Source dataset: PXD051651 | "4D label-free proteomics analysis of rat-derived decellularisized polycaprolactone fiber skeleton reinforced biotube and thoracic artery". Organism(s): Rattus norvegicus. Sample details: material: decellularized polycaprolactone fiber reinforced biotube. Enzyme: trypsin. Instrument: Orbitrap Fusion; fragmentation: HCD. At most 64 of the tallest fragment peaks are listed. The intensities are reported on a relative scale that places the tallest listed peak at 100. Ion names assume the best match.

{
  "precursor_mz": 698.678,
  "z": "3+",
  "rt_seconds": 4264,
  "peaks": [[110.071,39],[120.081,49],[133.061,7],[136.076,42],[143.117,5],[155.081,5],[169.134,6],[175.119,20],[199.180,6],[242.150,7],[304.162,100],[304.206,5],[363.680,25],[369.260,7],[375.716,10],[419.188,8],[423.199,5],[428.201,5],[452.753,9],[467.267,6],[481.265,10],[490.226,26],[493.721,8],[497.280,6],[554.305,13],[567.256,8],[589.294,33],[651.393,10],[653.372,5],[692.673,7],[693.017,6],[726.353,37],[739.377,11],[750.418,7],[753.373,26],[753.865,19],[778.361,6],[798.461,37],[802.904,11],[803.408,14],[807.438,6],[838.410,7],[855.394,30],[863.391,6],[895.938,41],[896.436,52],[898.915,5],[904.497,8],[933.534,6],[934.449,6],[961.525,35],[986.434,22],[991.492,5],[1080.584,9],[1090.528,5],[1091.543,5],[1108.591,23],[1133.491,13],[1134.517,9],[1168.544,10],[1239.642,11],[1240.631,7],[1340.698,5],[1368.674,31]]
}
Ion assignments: 175.119: y1, 304.162: y2, 419.188: y3, 490.226: y4, 589.294: y5, 726.353: y6, 363.680: y6²⁺, 855.394: y7, 428.201: y7²⁺, 986.434: y8, 493.721: y8²⁺, 567.256: y9²⁺, 863.391: y15²⁺, 369.260: b3, 651.393: b7, 798.461: b8, 961.525: b9, 481.265: b9²⁺, 1108.591: b10, 1239.642: b11, 1368.674: b12, 753.373: b13²⁺, 802.904: b14²⁺, 895.938: b16²⁺, 933.534: a9, 692.673: p-H2O³⁺, 155.081: PG internal, 423.199: HVAD internal, 110.071: imm. H, 120.081: imm. F, 136.076: imm. Y, 803.408: b14²⁺ 13C, 896.436: b16²⁺ 13C
Proposed sequence: VLRPGGAFYFMEHVADER
Confidence in the match: 0.99
Modifications: none | Chemical formula: C95H140N26O26S | Matched intensity: 77% | Backbone bonds with an ion: 12 of 17 | Order not shown by the fragments: V1-R3, P4-A7